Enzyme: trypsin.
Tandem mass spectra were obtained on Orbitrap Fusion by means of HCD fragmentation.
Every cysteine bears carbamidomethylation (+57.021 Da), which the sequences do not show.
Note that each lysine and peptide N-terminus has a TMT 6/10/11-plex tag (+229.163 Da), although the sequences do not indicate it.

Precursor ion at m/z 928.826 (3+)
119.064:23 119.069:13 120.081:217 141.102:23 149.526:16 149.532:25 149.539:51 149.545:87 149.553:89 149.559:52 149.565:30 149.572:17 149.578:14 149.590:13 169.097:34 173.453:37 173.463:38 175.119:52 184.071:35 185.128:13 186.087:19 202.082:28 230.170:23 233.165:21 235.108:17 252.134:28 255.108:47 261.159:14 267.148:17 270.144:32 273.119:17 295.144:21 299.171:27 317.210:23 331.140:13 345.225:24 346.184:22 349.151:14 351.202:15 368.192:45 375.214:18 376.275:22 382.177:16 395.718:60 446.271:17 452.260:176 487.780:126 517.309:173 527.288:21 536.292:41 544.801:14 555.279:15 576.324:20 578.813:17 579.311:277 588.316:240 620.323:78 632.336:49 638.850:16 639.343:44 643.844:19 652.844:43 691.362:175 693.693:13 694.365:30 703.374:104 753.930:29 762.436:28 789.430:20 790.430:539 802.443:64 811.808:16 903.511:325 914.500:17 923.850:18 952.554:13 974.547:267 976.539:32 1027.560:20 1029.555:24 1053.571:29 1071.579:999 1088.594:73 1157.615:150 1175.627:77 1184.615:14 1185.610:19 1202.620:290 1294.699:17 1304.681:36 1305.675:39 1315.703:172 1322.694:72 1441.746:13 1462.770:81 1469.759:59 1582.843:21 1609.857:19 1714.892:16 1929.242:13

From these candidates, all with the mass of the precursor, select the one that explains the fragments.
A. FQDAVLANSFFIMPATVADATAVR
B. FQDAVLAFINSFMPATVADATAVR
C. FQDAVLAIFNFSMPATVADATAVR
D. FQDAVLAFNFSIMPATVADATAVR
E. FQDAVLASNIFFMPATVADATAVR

Choice A, FQDAVLANSFFIMPATVADATAVR.

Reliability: near certain, 99%
Fragment assignments:
y(1): 175.119
y(3): 345.225
y(4): 446.271
y(5): 517.309
y(6): 632.336
y(7): 703.374
y(8): 802.443
y(11): 1071.579
y(11)++: 536.292
y(12): 1202.620
y(13): 1315.703
y(14): 1462.770
b(3): 620.323
b(4): 691.362
b(5): 790.430
b(6): 903.511
b(7): 974.547
b(8): 1088.594
b(9): 1175.627
b(10): 1322.694
b(11): 1469.759
b(12): 1582.843
y(11)-H2O: 1053.571
y(11)-H2O++: 527.288
y(12)-H2O: 1184.615
b(9)-H2O: 1157.615
b(10)-H2O: 1304.681
b(10)-NH3: 1305.675
a(5): 762.436
a(10): 1294.699
PA-CO internal: 141.102
PA internal: 169.097
NS-H2O internal: 184.071
LA internal: 185.128
AN internal: 186.087
NS internal: 202.082
FI-CO internal: 233.165
SF internal: 235.108
PAT-H2O internal: 252.134
ANS-H2O internal: 255.108
FI internal: 261.159
FF-CO internal: 267.148
PAT internal: 270.144
ANS internal: 273.119
FF internal: 295.144
LAN internal: 299.171
NSF-H2O internal: 331.140
NSF internal: 349.151
SFF internal: 382.177
PATVAD internal: 555.279
Imm-F: 120.081
cleaved tag: 230.170
y(12)-H2O M+1: 1185.610